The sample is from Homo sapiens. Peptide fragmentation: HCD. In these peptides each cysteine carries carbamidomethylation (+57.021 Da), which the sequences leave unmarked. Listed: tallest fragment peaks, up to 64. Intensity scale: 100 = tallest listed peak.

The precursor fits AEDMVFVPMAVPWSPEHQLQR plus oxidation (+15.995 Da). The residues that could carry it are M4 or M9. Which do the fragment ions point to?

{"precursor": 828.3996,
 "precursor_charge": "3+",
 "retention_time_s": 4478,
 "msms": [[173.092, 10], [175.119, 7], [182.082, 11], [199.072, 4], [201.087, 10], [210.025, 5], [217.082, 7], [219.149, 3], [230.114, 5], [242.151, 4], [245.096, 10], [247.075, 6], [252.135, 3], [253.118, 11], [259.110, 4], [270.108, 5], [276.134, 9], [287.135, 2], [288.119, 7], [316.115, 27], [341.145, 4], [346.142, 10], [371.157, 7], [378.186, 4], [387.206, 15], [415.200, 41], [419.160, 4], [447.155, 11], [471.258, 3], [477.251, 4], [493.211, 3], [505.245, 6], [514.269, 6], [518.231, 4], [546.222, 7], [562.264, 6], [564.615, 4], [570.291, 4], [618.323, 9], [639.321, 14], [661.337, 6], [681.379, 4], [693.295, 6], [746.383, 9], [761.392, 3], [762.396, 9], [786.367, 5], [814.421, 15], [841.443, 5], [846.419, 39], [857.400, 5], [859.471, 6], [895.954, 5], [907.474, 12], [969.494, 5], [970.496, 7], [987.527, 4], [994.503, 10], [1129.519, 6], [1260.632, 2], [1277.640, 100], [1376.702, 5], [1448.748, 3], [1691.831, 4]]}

The site that agrees with b4 at 447.155, b5 at 546.222 and y14^2+ at 846.419 is M9 and not M4. The answer is M9, corresponding to AEDMVFVPM(ox)AVPWSPEHQLQR.

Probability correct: 0.99
Peak annotations: 173.092: a2 | 175.119: y1 | 201.087: b2 | 242.151: QL internal | 245.096: PM(ox) internal | 247.075: DM internal | 288.119: a3 | 316.115: b3 | 346.142: DMV internal | 378.186: MVF internal | 415.200: VPM(ox)A internal | 419.160: a4 | 447.155: b4 | 477.251: MVFV internal | 493.211: DMVF internal | 518.231: a5 | 546.222: b5 | 639.321: y10^2+ | 681.379: y5 | 693.295: b6 | 814.421: y14-CH4SO^2+ | 846.419: y14^2+ | 895.954: y15^2+ | 907.474: y7 | 969.494: y16^2+ | 994.503: y8 | 1277.640: y10 | 1376.702: y11 | 1691.831: y14